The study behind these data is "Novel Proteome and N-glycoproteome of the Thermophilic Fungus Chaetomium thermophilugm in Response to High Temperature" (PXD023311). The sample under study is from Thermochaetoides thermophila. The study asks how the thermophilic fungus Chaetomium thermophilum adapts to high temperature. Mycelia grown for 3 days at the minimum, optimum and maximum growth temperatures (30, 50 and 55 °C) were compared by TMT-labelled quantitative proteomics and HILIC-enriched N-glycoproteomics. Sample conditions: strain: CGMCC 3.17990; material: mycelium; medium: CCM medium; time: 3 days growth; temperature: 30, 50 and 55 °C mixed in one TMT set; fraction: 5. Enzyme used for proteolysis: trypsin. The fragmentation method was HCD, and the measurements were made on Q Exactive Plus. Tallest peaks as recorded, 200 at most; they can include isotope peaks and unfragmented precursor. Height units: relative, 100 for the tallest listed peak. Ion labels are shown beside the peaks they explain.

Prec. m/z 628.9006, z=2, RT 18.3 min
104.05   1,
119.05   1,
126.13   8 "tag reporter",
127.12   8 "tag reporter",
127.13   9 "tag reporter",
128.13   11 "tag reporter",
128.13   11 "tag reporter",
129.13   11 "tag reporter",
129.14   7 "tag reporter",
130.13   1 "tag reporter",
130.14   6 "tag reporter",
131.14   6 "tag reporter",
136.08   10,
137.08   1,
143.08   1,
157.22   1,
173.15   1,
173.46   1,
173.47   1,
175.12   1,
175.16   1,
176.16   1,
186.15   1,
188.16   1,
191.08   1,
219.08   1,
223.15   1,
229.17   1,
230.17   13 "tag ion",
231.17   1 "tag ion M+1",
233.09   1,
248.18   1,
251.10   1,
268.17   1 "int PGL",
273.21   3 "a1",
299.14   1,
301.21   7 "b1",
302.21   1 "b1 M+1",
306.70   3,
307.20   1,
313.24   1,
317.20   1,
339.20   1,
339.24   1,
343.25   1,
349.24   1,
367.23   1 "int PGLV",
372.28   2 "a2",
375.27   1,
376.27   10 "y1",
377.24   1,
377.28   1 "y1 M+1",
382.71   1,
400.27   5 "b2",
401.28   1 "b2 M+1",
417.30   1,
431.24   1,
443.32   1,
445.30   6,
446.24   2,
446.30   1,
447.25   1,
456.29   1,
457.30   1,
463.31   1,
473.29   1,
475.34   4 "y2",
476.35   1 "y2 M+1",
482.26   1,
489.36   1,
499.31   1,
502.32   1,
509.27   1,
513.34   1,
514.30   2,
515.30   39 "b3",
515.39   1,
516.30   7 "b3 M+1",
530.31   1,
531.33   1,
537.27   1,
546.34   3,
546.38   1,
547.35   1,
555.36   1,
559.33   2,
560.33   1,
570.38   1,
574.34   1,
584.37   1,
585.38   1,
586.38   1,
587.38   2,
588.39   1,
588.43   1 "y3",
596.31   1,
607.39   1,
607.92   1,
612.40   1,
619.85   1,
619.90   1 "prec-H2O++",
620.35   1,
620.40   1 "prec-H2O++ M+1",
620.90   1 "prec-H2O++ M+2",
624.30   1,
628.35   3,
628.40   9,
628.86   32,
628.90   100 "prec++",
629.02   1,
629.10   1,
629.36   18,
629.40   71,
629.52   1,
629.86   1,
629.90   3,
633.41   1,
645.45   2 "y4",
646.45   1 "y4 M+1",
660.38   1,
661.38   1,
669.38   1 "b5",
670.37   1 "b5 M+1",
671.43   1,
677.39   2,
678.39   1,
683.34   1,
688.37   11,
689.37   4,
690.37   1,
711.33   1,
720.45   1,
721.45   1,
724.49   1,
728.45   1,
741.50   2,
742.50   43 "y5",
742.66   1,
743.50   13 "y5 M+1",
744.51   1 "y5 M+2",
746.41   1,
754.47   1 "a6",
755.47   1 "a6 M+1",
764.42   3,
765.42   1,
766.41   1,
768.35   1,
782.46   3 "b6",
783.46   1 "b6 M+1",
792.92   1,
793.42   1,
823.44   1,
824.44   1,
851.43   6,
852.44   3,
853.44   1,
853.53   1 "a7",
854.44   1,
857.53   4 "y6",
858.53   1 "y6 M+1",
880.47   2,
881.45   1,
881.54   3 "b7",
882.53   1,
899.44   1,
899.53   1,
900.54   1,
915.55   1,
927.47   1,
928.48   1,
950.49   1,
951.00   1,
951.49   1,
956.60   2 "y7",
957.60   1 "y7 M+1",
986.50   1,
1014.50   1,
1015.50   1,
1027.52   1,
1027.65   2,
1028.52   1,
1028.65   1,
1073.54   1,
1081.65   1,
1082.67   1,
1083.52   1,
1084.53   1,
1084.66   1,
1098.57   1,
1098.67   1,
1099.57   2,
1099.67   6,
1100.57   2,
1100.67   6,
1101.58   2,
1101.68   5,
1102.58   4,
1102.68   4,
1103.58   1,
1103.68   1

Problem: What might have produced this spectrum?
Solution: [TMT6plex]-AVDPGLVK[TMT6plex] (99%)
Looks chimeric with: [TMT6plex]-FC[Carbamidomethyl]SSGLK[TMT6plex] (2+, m/z 628.86): 489.36 y2 | 537.27 b2 | 546.38 y3 | 624.30 b3 | 633.41 y4 | 711.33 b4 | 720.45 y5 | 768.35 b5 | 880.47 y6